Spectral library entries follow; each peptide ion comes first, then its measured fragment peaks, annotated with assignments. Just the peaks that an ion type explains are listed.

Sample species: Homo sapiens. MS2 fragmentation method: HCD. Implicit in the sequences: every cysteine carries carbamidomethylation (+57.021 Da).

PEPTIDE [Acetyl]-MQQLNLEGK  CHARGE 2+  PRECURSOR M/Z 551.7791
129.102[297] y1-H2O;146.063[495] a1
147.112[139] y1;174.058[509] b1
204.134[742] y2;228.134[208] internal-LN
257.124[376] internal-QQ;302.117[331] b2
315.165[370] y3-H2O;333.176[347] y3
430.175[217] b3;446.260[350] y4
456.249[999] y8-H2O++;543.271[284] parent-NH3++
560.302[735] y5;673.387[779] y6
783.431[138] y7-H2O;784.418[389] y7-NH3
801.445[503] y7;912.478[420] y8-NH3
929.501[224] y8
Assignment confidence: very high

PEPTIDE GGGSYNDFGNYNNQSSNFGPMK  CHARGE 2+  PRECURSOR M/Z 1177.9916
375.206[394] y3;377.144[66] internal-NDF
393.140[67] internal-YND;404.155[131] b5-H2O
432.227[897] y4;519.184[153] b6-NH3
579.297[494] y5;633.226[74] b7-H2O
634.213[201] b7-NH3;651.235[124] b7
693.337[325] y6;780.381[381] y7
798.309[173] b8;867.404[686] y8
969.359[108] b10;978.437[192] y9-NH3
995.471[210] y9;1109.505[523] y10
1115.409[72] b11-NH3;1169.482[138] parent-NH3++
1206.536[74] y11-NH3;1223.547[845] y11
1386.609[460] y12;1500.647[236] y13
1540.644[212] y14-NH3;1557.674[999] y14
1704.738[488] y15;1819.780[265] y16
Assignment confidence: very high